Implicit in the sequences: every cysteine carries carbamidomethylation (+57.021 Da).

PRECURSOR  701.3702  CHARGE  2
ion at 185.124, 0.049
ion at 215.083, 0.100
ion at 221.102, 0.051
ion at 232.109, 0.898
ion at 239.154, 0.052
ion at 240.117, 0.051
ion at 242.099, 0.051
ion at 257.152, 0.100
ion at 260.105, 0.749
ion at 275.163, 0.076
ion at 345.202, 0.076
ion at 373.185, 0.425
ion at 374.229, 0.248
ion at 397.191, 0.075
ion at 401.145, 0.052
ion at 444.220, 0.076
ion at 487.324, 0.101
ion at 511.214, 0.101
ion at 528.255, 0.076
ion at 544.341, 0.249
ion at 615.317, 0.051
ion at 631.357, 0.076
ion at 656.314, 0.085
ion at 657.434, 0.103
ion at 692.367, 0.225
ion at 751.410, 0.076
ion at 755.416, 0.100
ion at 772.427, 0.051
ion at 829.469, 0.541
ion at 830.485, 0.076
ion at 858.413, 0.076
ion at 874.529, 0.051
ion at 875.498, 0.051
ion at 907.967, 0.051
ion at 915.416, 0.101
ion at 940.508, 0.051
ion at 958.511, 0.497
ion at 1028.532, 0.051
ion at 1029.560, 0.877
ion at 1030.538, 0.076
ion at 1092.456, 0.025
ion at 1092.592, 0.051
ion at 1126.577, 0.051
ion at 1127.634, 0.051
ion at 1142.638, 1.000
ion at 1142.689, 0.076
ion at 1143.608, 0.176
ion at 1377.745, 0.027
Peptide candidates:
* CVIAEGDLGIVQK (prob. 99%)
Modifications: only the fixed ones
Chemical formula: C60H104N16O20S
Calculated mass: 1400.7334 Da
Explained intensity: 74%
Bond coverage: 7 of 12
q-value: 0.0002
Neutral mass: 1400.726 Da
Order taken from the database: C1-V2, G6-D7, I10-K13
Fragment assignments:
ion at 185.124, 0.049 <n/a>
ion at 215.083, 0.100 <n/a>
ion at 221.102, 0.051 <n/a>
ion at 232.109, 0.898 <a2>
ion at 239.154, 0.052 <n/a>
ion at 240.117, 0.051 <n/a>
ion at 242.099, 0.051 <b2-H2O>
ion at 257.152, 0.100 <n/a>
ion at 260.105, 0.749 <b2>
ion at 275.163, 0.076 <n/a>
ion at 345.202, 0.076 <a3>
ion at 373.185, 0.425 <b3>
ion at 374.229, 0.248 <n/a>
ion at 397.191, 0.075 <n/a>
ion at 401.145, 0.052 <n/a>
ion at 444.220, 0.076 <b4>
ion at 487.324, 0.101 <y4>
ion at 511.214, 0.101 <n/a>
ion at 528.255, 0.076 <n/a>
ion at 544.341, 0.249 <y5>
ion at 615.317, 0.051 <n/a>
ion at 631.357, 0.076 <n/a>
ion at 656.314, 0.085 <n/a>
ion at 657.434, 0.103 <y6>
ion at 692.367, 0.225 <precursor-H2O(2+)>
ion at 751.410, 0.076 <n/a>
ion at 755.416, 0.100 <y7-NH3>
ion at 772.427, 0.051 <n/a>
ion at 829.469, 0.541 <y8>
ion at 830.485, 0.076 <n/a>
ion at 858.413, 0.076 <b8>
ion at 874.529, 0.051 <n/a>
ion at 875.498, 0.051 <n/a>
ion at 907.967, 0.051 <n/a>
ion at 915.416, 0.101 <b9>
ion at 940.508, 0.051 <y9-H2O>
ion at 958.511, 0.497 <y9>
ion at 1028.532, 0.051 <n/a>
ion at 1029.560, 0.877 <y10>
ion at 1030.538, 0.076 <n/a>
ion at 1092.456, 0.025 <n/a>
ion at 1092.592, 0.051 <n/a>
ion at 1126.577, 0.051 <n/a>
ion at 1127.634, 0.051 <n/a>
ion at 1142.638, 1.000 <y11>
ion at 1142.689, 0.076 <n/a>
ion at 1143.608, 0.176 <n/a>
ion at 1377.745, 0.027 <n/a>

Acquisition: Proteolysis: trypsin.